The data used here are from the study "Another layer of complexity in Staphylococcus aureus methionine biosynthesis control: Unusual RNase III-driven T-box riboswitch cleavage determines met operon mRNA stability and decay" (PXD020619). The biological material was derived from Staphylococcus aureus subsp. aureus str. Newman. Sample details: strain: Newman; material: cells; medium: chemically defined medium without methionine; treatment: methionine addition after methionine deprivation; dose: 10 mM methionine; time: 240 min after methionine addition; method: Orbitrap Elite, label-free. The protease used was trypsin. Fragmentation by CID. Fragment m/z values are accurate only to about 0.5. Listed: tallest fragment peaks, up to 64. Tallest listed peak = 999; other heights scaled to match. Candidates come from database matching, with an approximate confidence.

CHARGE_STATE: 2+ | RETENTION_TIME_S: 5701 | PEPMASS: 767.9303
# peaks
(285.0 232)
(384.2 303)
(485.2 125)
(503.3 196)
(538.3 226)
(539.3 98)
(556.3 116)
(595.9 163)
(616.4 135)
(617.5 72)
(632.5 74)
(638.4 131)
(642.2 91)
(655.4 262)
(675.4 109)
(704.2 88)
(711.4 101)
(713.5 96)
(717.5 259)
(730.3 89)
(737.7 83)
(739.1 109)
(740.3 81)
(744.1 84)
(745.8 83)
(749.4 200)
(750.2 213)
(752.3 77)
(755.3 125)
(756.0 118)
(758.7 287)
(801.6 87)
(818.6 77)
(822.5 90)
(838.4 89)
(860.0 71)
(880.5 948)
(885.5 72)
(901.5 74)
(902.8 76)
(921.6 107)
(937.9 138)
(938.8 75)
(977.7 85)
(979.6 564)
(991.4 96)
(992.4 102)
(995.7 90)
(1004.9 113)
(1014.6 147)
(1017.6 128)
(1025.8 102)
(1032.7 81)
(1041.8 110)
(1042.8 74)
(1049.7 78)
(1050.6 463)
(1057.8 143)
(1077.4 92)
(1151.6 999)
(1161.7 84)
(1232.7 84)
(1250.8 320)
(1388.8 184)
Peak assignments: y4 503.3 | y5 +I 616.4 | y6 +T 717.5 | y7 +Y 880.5 | y8 +V 979.6 | y9 +A 1050.6 | y10 +T 1151.6 | y11 +V 1250.8 | b2 +[Carbamidomethyl]-LN 285.0 | b3 +V 384.2 | b4 +T 485.2 | b5 +A 556.3 | b6 +V 655.4 | b7 +Y 818.6 | b10 +TIE 1161.7 | b12 +QV 1388.8 | y11-H2O 1232.7 | b5-H2O 538.3 | b6-NH3 638.4 | b8-H2O 901.5 | b9-H2O 1014.6 | y5 M+1 617.5
Top hit: [Carbamidomethyl]-LNVTAVYTIEQVK (50%)